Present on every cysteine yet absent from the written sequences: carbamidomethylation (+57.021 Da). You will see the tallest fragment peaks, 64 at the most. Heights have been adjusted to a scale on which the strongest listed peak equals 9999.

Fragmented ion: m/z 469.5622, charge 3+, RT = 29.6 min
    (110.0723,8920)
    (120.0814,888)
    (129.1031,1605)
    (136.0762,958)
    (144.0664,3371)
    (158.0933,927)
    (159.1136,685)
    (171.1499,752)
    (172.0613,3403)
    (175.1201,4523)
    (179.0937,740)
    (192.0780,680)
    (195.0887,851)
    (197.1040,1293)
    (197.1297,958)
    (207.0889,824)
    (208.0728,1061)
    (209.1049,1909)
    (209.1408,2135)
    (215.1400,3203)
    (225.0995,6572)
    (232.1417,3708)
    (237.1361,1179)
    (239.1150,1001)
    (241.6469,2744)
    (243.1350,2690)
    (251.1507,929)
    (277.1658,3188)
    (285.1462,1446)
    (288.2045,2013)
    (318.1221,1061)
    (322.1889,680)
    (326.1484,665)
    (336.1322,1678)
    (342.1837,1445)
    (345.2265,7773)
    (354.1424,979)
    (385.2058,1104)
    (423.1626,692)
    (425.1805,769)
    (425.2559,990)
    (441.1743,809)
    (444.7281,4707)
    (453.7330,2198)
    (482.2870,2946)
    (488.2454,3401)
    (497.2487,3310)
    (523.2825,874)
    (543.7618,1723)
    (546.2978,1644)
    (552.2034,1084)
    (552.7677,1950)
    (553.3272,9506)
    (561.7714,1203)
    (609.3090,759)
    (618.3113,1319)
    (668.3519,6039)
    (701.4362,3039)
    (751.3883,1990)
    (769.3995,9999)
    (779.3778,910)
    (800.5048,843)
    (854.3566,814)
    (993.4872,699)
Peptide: [Acetyl]-ELESHTDAHLGR
Confidence: very high, 99%
Modifications: acetylation on the N-terminus | Precursor mass error: +4.4 ppm | Species: Homo sapiens | Residues whose order the peaks leave open: none
Explained peaks: 769.3995 is y7, 553.3272 is y5, 110.0723 is imm. H, 345.2265 is y3, 225.0995 is SH internal, 668.3519 is y6, 444.7281 is y8-H2O++, 175.1201 is y1, 232.1417 is y2, 172.0613 is b1, 488.2454 is y9-H2O++, 144.0664 is a1, 497.2487 is y9++, 215.1400 is LE-CO internal, 277.1658 is y5++, 482.2870 is y4, 241.6469 is y4++, 243.1350 is LE internal, 453.7330 is y8++, 751.3883 is y7-H2O, 552.7677 is y10-H2O++, 209.1049 is AH internal, 336.1322 is ESH-H2O internal, 285.1462 is b2, 618.3113 is y11++, 197.1040 is SH-CO internal, 561.7714 is y10++, 385.2058 is y7++, 239.1150 is HT internal, 354.1424 is ESH internal, 251.1507 is HL internal, 158.0933 is y1-NH3, 207.0889 is SH-H2O internal, 854.3566 is b7, 441.1743 is SHTD internal, 425.1805 is HTDA internal, 609.3090 is y11-H2O++, 993.4872 is y9, 322.1889 is AHL internal, 326.1484 is SHT internal

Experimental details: Taxonomy: Homo sapiens. Proteins were digested with trypsin. The peptide ions were fragmented by HCD.